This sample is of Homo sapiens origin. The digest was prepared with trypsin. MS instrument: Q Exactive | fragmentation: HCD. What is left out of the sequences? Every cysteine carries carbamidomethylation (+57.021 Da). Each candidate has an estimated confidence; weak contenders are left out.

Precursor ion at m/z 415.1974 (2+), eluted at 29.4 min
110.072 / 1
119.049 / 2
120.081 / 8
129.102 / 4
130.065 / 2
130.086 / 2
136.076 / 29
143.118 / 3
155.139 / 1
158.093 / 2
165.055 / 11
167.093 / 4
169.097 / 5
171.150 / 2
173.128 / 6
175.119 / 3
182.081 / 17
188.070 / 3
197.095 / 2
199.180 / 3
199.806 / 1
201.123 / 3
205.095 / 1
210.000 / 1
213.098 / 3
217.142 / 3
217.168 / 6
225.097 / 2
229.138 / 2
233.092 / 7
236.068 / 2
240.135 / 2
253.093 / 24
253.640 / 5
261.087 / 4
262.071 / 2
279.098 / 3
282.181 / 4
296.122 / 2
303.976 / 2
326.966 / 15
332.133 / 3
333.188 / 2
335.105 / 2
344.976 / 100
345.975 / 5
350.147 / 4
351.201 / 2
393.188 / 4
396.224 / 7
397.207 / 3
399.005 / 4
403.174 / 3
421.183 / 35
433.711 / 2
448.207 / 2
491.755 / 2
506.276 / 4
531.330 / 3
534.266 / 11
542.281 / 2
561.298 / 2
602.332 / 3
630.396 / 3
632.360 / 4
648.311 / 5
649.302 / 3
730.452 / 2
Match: DHPALNY, 0.95
Theoretical neutral mass: 828.3766 Da
Intensity explained: 37%
Bonds covered: 5 of 6
Source protein: Serine palmitoyltransferase 1 (SPTLC1, O15269)
Organism: Homo sapiens
Peptide ends: one end was not made by the enzyme
Labelled peaks:
ion	m/z
immonium H	110.07
immonium Y	136.08
y1	182.08
a2	225.10
b2	253.09
y2-17	279.10
internal-PAL	282.18
y2	296.12
b3-18	332.13
b3	350.15
a4	393.19
internal-PALN	396.22
b4-18	403.17
b4	421.18
a5	506.28
b5	534.27
b6	648.31